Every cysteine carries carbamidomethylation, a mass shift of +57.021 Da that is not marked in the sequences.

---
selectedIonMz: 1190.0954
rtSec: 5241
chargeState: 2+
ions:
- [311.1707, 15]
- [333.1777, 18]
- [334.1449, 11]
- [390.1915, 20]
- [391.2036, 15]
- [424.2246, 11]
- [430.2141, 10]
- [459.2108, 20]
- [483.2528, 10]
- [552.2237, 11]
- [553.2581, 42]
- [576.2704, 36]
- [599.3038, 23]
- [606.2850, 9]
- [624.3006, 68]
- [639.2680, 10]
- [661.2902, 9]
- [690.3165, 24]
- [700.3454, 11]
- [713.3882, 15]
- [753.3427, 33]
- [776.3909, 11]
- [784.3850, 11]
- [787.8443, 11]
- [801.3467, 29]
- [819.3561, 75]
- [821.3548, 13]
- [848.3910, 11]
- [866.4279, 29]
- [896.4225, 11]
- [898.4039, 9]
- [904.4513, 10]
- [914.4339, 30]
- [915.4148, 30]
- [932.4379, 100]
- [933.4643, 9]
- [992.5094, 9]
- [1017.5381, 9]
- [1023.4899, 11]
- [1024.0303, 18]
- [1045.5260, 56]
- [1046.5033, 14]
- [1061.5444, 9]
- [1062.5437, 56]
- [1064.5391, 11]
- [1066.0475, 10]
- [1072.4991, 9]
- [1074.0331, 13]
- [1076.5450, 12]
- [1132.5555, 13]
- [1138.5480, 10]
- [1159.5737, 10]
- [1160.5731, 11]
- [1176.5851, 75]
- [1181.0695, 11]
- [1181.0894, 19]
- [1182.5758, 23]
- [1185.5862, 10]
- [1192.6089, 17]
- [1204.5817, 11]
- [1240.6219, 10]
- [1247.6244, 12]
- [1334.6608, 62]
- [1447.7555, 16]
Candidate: TMTLEDQIISANPVLEAYGN[Deamidated]AK
Confidence in the match: very low
Measured neutral mass: 2378.176 Da
Ions assigned: 311.17 = int. NPV; 333.18 = y3; 334.14 = b3; 459.21 = int. TLED; 553.26 = y5; 576.27 = b5; 624.30 = y6; 753.34 = y7; 801.35 = b7-H2O; 819.36 = b7; 866.43 = y8; 904.45 = a8; 914.43 = b8-H2O; 915.41 = b8-NH3; 932.44 = b8; 1045.53 = b9; 1062.54 = y10; 1074.03 = y20++; 1132.56 = b10; 1159.57 = y11-NH3; 1160.57 = y11-NH3 isotope; 1176.59 = y11; 1181.09 = precursor-H2O++; 1185.59 = b11-H2O; 1247.62 = y12; 1334.66 = y13; 1447.76 = y14

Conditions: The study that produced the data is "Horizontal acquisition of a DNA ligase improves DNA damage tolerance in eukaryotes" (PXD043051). The sample is from Adineta vaga. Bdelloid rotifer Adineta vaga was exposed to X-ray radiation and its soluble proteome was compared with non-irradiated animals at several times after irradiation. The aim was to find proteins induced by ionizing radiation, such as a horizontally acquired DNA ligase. Enzyme: trypsin. The experiment used timsTOF Pro as its mass spectrometer.